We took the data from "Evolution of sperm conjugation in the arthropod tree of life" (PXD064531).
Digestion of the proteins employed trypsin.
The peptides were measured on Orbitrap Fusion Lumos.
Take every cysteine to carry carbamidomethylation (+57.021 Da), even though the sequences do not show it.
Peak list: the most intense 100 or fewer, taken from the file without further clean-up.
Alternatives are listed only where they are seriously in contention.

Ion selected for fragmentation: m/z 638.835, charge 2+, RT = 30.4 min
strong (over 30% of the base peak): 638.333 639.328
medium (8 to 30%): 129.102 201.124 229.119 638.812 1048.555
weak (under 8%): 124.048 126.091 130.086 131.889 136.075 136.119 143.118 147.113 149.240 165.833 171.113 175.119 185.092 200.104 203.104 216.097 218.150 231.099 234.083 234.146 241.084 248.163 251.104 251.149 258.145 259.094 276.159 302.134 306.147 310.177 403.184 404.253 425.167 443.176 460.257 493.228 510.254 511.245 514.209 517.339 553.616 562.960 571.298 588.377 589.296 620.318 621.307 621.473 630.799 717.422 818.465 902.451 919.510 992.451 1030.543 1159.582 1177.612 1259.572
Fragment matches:
147.113 → y1
276.159 → y2
404.253 → y3
517.339 → y4
588.377 → y5
717.422 → y6
818.465 → y7
919.510 → y8
460.257 → y8 2+
1048.555 → y9
1177.612 → y10
589.296 → y10 2+
229.119 → b2
129.102 → y1-H2O
130.086 → y1-NH3
258.145 → y2-H2O
1030.543 → y9-H2O
1159.582 → y10-H2O
201.124 → a2
185.092 → TT-H2O internal
203.104 → TT internal
231.099 → ET internal
241.084 → EE-H2O internal
259.094 → EE internal
302.134 → TEA internal
403.184 → TTEA internal
Candidates:
- VEETTEAIKEK (0.99)
Modifications: none
Molecular formula: C54H93N13O22
Monoisotopic mass: 1275.6558 Da
Matched intensity: 35%
Backbone bonds with an ion: 10 of 10
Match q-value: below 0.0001